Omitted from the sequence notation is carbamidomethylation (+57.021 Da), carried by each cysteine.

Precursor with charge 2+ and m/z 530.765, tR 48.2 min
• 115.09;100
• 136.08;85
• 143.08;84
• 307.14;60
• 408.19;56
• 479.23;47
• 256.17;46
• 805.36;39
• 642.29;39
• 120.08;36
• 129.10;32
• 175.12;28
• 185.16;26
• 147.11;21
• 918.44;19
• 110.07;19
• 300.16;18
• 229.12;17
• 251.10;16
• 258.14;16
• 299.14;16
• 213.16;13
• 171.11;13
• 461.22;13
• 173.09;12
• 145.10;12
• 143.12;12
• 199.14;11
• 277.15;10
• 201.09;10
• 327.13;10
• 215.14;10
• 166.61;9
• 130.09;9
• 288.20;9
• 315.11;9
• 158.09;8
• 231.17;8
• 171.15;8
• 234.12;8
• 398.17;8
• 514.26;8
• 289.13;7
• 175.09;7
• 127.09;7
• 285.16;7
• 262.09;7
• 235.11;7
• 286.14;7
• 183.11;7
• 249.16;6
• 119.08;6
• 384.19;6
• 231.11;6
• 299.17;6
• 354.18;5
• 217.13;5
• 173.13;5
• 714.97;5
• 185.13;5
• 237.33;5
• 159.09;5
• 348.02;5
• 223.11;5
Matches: {"[Carbamyl]-VLYYATCK": 0.99}
Modifications: carbamylation on the N-terminus | Molecular formula: C48H73N11O14S | Calculated monoisotopic mass: 1059.5059 Da | Explained intensity: 65% | Bonds covered: 7 of 7 | Neutral mass: 1059.515 Da | Order not shown by the fragments: none
Annotated peaks:
- a1, 115.09
- y1-H2O, 129.10
- y1-NH3, 130.09
- immonium Y, 136.08
- b1, 143.08
- int AT-CO, 145.10
- y1, 147.11
- int AT, 173.09
- y4-H2O++, 231.11
- int YA, 235.11
- int LY-CO, 249.16
- b2, 256.17
- int TC, 262.09
- int LY, 277.15
- y2-H2O, 289.13
- int YY-CO, 299.14
- y2, 307.14
- int YY, 327.13
- int YYA, 398.17
- y3, 408.19
- y4-H2O, 461.22
- y4, 479.23
- y5, 642.29
- y6, 805.36
- y7, 918.44

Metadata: Species of origin: Homo sapiens. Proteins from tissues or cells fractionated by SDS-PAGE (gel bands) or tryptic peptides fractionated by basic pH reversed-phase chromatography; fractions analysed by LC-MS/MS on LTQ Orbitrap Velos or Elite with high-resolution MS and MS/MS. Sample details: clinical group: histologically normal; time: adult; material: lung; extract: basic reversed-phase peptide fractionation; method: basic reversed-phase fractionation, LTQ Orbitrap Velos; fraction: 18. Protease used: trypsin. Fragmentation was carried out by HCD.